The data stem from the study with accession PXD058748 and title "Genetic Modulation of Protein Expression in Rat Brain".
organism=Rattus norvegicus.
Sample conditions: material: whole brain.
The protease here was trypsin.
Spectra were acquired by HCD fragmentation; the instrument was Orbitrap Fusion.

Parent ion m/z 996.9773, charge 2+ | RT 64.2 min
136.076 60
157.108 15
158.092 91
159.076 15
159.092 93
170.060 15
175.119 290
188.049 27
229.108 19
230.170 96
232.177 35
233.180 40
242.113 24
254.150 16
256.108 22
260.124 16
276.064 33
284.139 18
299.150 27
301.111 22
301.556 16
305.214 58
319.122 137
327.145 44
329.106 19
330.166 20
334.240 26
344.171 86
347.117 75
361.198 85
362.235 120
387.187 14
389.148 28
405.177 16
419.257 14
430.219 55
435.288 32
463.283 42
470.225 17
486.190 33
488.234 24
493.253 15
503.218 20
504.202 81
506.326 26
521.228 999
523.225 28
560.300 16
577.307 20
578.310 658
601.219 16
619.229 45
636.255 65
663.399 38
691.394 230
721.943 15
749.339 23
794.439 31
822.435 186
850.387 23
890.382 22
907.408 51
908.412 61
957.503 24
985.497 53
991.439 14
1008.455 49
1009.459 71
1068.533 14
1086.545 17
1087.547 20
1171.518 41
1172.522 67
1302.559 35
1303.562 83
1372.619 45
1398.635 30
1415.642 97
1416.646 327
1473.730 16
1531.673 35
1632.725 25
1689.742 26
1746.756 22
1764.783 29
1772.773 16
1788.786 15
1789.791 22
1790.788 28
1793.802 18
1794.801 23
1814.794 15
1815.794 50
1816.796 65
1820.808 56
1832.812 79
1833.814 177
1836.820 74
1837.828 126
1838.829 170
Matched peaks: y1 +R = 175.12 | y2 +W = 361.20 | y3 +C(+57.02) = 521.23 | y4 +D = 636.26 | y5 +L = 749.34 | y6 +T = 850.39 | y7 +G = 907.41 | y8 +T = 1008.46 | y9 +Y = 1171.52 | y10 +M = 1302.56 | y11 +I = 1415.64 | b1 +(+304.21)-G = 362.24 | b2 +T = 463.28 | b3 +D = 578.31 | b4 +I = 691.39 | b5 +M = 822.44 | b6 +Y = 985.50 | b7 +T = 1086.55 | y1-H2O = 157.11 | y1-NH3 = 158.09 | y2-NH3 = 344.17 | y3-H2O = 503.22 | y3-NH3 = 504.20 | y4-NH3 = 619.23 | y7-NH3 = 890.38 | b3-H2O = 560.30 | b7-H2O = 1068.53 | a1 = 334.24 | a2 = 435.29 | a4 = 663.40 | a5 = 794.44 | a6 = 957.50 | TG internal = 159.08 | TGT-H2O internal = 242.11 | TGT internal = 260.12 | DC(+57.02) internal = 276.06 | C(+57.02)W-CO internal = 319.12 | TDI internal = 330.17 | C(+57.02)W internal = 347.12 | GTLD internal = 387.19 | LDC(+57.02) internal = 389.15 | DIMY internal = 523.23 | Y immonium = 136.08 | W immonium = 159.09 | intact tag = 305.21 | b7 iso1 = 1087.55
Proposed sequence: (+304.21)-GTDIMYTGTLDC(+57.02)WR
Reliability: very high
PTMs: a TMTpro tag on the N-terminus and carbamidomethylation on C12
Theoretical neutral mass: 1991.9406 Da
Precursor error: -0.3 ppm
Matched intensity: 63%
Order not shown by the fragments: none